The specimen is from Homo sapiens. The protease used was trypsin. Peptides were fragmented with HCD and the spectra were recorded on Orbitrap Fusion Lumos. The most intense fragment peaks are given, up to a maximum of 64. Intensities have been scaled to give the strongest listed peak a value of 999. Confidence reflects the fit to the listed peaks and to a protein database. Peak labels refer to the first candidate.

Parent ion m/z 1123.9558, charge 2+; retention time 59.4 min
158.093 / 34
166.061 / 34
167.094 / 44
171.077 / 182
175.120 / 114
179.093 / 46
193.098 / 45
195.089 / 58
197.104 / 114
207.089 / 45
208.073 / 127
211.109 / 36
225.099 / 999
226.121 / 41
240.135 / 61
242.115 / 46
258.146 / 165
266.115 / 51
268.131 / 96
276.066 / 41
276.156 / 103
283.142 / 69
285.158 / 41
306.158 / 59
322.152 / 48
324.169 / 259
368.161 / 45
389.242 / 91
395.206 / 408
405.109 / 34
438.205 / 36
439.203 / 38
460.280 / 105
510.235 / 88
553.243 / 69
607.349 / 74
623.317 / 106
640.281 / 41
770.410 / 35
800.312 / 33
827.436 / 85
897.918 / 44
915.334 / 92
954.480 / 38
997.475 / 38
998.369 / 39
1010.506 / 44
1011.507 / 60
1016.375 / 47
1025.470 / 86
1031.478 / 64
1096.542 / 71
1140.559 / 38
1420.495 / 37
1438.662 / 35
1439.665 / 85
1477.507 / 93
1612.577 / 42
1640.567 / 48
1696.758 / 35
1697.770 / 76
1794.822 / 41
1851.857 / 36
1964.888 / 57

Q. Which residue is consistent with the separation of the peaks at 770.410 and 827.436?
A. The interval measures 57.026 and matches glycine (G), residue mass 57.021.

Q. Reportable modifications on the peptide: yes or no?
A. Yes, the peptide carries carbamidomethylation on C8 and carbamidomethylation on C11.

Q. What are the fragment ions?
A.
276.156  y2+
389.242  y3+
460.280  y4+
607.349  y5+
770.410  y6+
827.436  y7+
225.099  b2+
324.169  b3+
438.205  b5+
553.243  b6+
640.281  b7+
800.312  b8+
915.334  b9+
1016.375  b10+
1420.495  b13+
1477.507  b14+
1640.567  b15+
258.146  y2-H2O+
207.089  b2-H2O+
306.158  b3-H2O+
998.369  b10-H2O+
197.104  a2+
1612.577  a15+
276.066  internal C(+57.02)D
368.161  internal GYF
405.109  internal C(+57.02)ED
439.203  internal GYFA

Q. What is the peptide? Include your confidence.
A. SHVGGDSC(+57.02)DTC(+57.02)EDGYFALEK
How sure: confident

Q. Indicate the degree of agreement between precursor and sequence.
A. Calc. m/z 1123.9519, error +3.5 ppm.

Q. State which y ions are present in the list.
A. y2, y3, y4, y5, y6 and y7.

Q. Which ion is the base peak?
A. m/z 225.099: b2+, the first 2 residues (SH), charge 1+.